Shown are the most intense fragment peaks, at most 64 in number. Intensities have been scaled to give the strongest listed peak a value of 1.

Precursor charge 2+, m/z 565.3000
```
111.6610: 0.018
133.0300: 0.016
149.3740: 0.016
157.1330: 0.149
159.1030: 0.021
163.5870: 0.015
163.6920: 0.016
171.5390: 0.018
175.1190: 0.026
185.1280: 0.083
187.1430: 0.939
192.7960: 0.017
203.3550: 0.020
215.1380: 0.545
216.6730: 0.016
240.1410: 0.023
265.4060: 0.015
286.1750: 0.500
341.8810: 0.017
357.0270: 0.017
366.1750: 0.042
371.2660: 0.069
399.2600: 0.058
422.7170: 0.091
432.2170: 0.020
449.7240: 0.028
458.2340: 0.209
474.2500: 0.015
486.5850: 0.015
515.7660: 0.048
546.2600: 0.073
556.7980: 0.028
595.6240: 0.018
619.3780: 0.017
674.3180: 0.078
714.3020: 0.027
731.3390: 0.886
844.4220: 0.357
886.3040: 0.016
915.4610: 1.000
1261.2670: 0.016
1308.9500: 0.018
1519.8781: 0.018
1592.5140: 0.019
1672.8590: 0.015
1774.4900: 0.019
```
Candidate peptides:
1. TIAIGQNQER, confident, 99%
PTMs: none
Elemental formula: C46H80N16O17
Theoretical neutral mass: 1128.5887 Da
Mass error: -2.9 ppm
Share of listed intensity explained: 91%
Protein: Photosystem II D2 protein (psbD, A0T097)
Location: 2-11
Measured neutral mass: 1128.585 Da
What each peak is:
157.13,int. IA-CO
175.12,y1
185.13,int. IA
187.14,a2
215.14,b2
286.18,b3
366.18,y6²⁺
371.27,a4
399.26,b4
422.72,y7²⁺
432.22,y3
449.72,y8-NH3²⁺
458.23,y8²⁺
546.26,y4
674.32,y5
731.34,y6
844.42,y7
915.46,y8

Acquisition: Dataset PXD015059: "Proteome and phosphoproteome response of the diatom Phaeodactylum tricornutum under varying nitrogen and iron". The sample derives from Phaeodactylum tricornutum. The diatom Phaeodactylum tricornutum was grown under varying iron levels over a diel cycle, or under short-term nitrogen changes with different nitrogen sources. The proteome and phosphoproteome were profiled with iTRAQ labelling to find phosphorylation changes tied to nutrient status. The sample: material: cells. For digestion, trypsin was used. Note that the instrument was LTQ Orbitrap Velos.